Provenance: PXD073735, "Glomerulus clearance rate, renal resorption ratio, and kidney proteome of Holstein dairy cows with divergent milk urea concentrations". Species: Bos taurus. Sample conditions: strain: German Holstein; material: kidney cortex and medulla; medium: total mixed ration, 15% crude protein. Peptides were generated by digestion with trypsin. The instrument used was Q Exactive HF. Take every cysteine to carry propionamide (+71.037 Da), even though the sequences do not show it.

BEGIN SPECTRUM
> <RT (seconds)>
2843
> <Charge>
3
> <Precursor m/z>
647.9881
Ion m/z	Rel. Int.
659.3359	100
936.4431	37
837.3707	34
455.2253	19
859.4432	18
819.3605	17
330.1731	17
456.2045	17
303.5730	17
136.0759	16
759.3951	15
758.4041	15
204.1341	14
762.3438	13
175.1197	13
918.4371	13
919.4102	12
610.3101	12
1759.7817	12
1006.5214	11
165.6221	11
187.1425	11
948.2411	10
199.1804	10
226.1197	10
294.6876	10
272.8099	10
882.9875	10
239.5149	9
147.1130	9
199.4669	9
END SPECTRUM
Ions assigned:
* 147.11 = y1
* 204.13 = y2
* 659.34 = y6
* 330.17 = y6²⁺
* 758.40 = y7
* 1006.52 = y9
* 837.37 = b8
* 936.44 = b9
* 762.34 = b7-H2O
* 819.36 = b8-H2O
* 918.44 = b9-H2O
Proposed peptides: {"EEGHEVVGVFTVPDKDGK": "fairly confident"}
Modified residues: none; Error: -2.8 ppm; Cleavages seen: 6 of 17; Source protein: 10-formyltetrahydrofolate dehydrogenase (ALDH1L1, E1BMG9); Protein positions: 21-38; Species: Bos taurus; Measured neutral mass: 1940.942 Da